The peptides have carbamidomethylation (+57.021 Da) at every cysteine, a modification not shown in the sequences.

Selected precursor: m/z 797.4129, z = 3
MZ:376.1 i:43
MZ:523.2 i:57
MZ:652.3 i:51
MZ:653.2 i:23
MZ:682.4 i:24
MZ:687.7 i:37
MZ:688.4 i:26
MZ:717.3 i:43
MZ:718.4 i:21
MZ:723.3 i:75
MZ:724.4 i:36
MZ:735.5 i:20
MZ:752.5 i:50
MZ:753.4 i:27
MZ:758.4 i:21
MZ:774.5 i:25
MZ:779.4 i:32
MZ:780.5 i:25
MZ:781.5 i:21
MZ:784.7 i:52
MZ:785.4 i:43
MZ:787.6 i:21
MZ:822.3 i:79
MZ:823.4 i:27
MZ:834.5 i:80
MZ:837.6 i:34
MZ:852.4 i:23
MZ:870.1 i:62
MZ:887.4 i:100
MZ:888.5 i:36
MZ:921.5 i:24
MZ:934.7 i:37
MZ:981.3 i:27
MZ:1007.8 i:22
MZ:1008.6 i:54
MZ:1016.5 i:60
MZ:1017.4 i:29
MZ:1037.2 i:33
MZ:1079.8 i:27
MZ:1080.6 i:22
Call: SGFAQLLGLEPDLQVVAEFGSGR [high, 90%]
Modifications: none
Intensity explained: 71%
Bond coverage: 10 of 22
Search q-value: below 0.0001
Neutral mass: 2389.217 Da
Order not shown by the fragments: S1-L7, P11-Q14, G20-R23
Fragment matches: y4 (376.1); y5 (523.2); y6 (652.3); y6+i (653.2); y13^2 (687.7); b7 (717.3); b7+i (718.4); y7 (723.3); y7+i (724.4); b14^2 (735.5); y14^2 (752.5); b8 (774.5); b15^2 (784.7); y8 (822.3); y8+i (823.4); b16^2 (834.5); y16^2 (837.6); b17^2 (870.1); b9 (887.4); b9+i (888.5); y9 (921.5); b18^2 (934.7); b10 (1016.5); b10+i (1017.4)

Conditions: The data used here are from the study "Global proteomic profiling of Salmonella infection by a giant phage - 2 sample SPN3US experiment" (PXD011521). The protease used was trypsin. Spectra were acquired on LTQ Orbitrap Velos. Fragment tolerance: 0.5 m/z.